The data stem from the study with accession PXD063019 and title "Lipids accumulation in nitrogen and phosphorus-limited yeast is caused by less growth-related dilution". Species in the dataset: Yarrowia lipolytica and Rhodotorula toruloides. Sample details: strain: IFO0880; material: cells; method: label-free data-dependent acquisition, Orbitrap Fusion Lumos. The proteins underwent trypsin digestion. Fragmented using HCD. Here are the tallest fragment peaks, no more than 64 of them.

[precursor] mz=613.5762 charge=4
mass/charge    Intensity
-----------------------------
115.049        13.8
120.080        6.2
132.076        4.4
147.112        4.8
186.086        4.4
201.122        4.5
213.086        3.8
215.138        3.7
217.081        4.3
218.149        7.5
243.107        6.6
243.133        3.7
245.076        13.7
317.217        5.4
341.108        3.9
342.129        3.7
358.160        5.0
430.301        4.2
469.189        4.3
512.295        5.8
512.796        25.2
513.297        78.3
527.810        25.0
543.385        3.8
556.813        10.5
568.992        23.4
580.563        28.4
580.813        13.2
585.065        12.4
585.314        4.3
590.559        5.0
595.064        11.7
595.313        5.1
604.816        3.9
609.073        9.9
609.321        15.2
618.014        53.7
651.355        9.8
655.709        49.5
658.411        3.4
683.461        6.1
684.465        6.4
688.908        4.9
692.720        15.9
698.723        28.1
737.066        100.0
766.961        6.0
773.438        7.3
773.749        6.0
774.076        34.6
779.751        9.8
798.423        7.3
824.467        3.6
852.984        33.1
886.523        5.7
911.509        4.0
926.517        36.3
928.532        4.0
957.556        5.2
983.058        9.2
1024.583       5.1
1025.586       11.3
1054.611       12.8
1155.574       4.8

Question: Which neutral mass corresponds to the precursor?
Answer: It is 2450.276 Da, since (m/z − 1.00728) × 4 gives that value.

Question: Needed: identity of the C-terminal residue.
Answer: K, lysine.

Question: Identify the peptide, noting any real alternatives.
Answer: GGQDELFGDRPPKPAIDDILVAK
Assignment confidence: confident, 99%

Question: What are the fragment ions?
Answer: 147.112 y1, 218.149 y2, 317.217 y3, 430.301 y4, 543.385 y5, 658.411 y6, 773.438 y7, 886.523 y8, 957.556 y9, 1054.611 y10, 527.810 y10²⁺, 688.908 y13²⁺, 766.961 y14²⁺, 824.467 y15²⁺, 852.984 y16²⁺, 568.992 y16³⁺, 926.517 y17²⁺, 618.014 y17³⁺, 983.058 y18²⁺, 655.709 y18³⁺, 698.723 y19³⁺, 737.066 y20³⁺, 779.751 y21³⁺, 585.065 y21⁴⁺, 115.049 b2, 243.107 b3, 201.122 y2-NH3, 341.108 b4-NH3, 609.073 p-H2O⁴⁺, 609.321 p-NH3⁴⁺, 186.086 int. GQ, 215.138 int. EL-CO, 217.081 int. DE-CO, 243.133 int. EL, 245.076 int. DE, 358.160 int. DEL, 120.080 F immonium, 585.314 y21⁴⁺ 13C